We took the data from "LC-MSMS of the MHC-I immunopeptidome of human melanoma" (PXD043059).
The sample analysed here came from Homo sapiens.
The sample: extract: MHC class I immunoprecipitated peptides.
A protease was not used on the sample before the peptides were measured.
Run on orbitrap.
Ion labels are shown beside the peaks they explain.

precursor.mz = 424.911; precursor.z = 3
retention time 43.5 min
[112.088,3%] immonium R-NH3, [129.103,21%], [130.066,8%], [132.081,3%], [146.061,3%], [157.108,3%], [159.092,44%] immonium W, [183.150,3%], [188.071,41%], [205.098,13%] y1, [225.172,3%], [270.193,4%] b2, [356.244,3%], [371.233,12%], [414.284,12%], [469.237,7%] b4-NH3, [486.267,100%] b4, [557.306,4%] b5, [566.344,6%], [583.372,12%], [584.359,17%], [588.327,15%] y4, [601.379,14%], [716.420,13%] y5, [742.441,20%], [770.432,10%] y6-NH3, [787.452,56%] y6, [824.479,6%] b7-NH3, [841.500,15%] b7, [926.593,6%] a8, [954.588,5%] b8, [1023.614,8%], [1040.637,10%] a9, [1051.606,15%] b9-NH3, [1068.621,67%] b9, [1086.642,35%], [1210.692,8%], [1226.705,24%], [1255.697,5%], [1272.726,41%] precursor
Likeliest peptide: RLTDAKRINW (prob. 99%)
Chemical formula: C56H93N19O15 | Backbone bonds with an ion: 7 of 9 | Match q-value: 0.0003 | Source protein: Ornithine decarboxylase antizyme 1 (OAZ1, P54368) | Order taken from the database: R1-L2, T3-D4